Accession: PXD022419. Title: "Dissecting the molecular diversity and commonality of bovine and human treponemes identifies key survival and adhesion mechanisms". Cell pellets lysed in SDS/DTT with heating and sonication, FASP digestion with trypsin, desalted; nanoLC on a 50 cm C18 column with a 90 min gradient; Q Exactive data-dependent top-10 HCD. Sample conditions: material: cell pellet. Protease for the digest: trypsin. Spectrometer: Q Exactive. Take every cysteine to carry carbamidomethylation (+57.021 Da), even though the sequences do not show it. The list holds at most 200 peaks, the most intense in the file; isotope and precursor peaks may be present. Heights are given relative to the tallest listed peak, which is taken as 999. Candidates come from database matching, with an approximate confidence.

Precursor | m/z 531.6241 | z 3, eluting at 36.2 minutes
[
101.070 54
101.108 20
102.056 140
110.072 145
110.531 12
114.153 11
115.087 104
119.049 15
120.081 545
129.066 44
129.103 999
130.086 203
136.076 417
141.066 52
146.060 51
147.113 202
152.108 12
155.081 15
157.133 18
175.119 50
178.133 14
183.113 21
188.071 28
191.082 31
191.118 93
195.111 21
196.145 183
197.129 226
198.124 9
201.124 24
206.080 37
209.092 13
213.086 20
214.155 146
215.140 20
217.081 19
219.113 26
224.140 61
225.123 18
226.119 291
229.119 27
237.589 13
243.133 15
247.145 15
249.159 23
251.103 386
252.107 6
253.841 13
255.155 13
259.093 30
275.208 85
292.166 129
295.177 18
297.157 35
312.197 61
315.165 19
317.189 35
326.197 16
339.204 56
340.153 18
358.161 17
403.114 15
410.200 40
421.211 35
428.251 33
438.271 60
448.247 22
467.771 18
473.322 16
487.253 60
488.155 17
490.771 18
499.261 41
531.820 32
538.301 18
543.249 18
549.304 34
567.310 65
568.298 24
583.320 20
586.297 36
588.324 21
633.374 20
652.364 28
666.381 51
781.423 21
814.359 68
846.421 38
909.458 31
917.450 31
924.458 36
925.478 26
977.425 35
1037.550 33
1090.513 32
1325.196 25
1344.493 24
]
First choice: QLADKLEEVEYKK
Estimated probability: 0.99
Chemical formula: C71H117N17O24; Calculated mass: 1591.8457 Da; Share of listed intensity explained: 44%; Backbone bonds with an ion: 8 of 12; Observed mass: 1591.850 Da; Order not shown by the fragments: Q1-D4
Interpreted peaks: {"101.070": "a1+", "101.108": "imm(K)", "102.056": "imm(E)", "129.103": "y1-H2O+", "130.086": "y1-NH3+", "136.076": "imm(Y)", "147.113": "y1+", "214.155": "a2+", "224.140": "b2-H2O+", "225.123": "b2-NH3+", "275.208": "y2+", "295.177": "b3-H2O+", "315.165": "int(ADK)", "326.197": "b6-H2O++", "358.161": "int(EEV)", "410.200": "b4-H2O+", "421.211": "int(EYK)", "428.251": "int(LADK)", "438.271": "y3+", "538.301": "b5-H2O+", "549.304": "y4-H2O+", "567.310": "y4+", "583.320": "y9++", "652.364": "b6-NH3+", "666.381": "y5+", "909.458": "b8-H2O+", "924.458": "y7+", "1037.550": "y8+"}